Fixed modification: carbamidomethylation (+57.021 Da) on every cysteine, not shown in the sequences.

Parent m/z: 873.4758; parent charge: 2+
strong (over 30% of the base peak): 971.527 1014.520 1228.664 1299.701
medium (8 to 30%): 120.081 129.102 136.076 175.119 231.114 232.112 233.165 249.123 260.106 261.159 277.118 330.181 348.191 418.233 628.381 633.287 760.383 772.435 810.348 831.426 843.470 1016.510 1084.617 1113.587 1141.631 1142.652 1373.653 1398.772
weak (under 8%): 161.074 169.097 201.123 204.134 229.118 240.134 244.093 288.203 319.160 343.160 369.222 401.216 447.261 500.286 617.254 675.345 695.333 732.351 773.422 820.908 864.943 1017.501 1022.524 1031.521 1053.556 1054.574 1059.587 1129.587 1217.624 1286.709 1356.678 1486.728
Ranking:
1. FTVVASGIQAGSGPSVIR, probability 0.99
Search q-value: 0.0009; Observed mass: 1744.937 Da; Termini: one end was not made by the enzyme
Peak assignments:
- 120.08: immonium F
- 175.12: y1
- 201.12: TV internal
- 231.11: b2-H2O
- 249.12: b2
- 288.20: y2
- 330.18: b3-H2O
- 348.19: b3
- 447.26: b4
- 500.29: b5-H2O
- 628.38: y6
- 772.44: y8
- 843.47: y9
- 971.53: y10
- 1014.52: b11-NH3
- 1084.62: y11
- 1141.63: y12
- 1228.66: y13
- 1299.70: y14
- 1398.77: y15

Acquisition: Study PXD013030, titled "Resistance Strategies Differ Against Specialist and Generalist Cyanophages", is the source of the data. Conditions of this sample: organism: Synechococcus; treatment: cyanophage infection. Proteins were proteolysed with trypsin. Instrument and fragmentation method: Q Exactive, HCD.